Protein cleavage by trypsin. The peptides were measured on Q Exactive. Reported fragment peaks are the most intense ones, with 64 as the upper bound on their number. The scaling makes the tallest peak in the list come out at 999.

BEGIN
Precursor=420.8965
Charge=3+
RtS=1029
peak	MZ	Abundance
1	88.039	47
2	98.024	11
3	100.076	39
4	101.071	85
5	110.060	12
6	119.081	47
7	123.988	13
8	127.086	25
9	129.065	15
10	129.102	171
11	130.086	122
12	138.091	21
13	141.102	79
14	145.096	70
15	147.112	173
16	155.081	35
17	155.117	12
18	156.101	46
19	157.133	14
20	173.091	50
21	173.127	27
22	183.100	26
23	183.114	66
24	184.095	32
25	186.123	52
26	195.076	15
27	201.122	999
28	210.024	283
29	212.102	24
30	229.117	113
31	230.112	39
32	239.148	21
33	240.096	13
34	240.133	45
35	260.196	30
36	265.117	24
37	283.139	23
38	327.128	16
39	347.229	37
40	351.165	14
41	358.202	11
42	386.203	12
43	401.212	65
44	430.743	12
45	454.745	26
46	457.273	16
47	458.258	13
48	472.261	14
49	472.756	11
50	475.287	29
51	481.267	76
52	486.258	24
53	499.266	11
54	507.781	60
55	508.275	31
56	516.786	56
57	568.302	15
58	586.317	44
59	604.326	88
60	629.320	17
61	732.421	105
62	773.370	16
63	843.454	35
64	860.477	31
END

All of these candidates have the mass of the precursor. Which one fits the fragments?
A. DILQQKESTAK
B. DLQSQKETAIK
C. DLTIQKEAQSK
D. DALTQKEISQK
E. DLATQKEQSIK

E. The matched b and y ions number 3 for A, 4 for B, 3 for C, 8 for D and 11 for E.

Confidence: 99%
Peak assignments: y1+ +K = 147.112 | y2+ +I = 260.196 | y3+ +S = 347.229 | y4+ +Q = 475.287 | y5+ +E = 604.326 | y6+ +K = 732.421 | y7+ +Q = 860.477 | y7++ = 430.743 | y8++ +T = 481.267 | y9++ +A = 516.786 | b2+ +DL = 229.117 | y1-H2O+ = 129.102 | y1-NH3+ = 130.086 | y4-H2O+ = 457.273 | y4-NH3+ = 458.258 | y5-H2O+ = 586.317 | y6-NH3++ = 358.202 | y7-NH3+ = 843.454 | y8-H2O++ = 472.261 | y8-NH3++ = 472.756 | y9-H2O++ = 507.781 | y9-NH3++ = 508.275 | a1+ = 88.039 | a2+ = 201.122 | internal AT-CO = 145.096 | internal AT-H2O = 155.081 | internal AT = 173.091 | internal TQ-H2O = 212.102 | internal TQ = 230.112 | internal QKE = 386.203 | imm(Q) = 101.071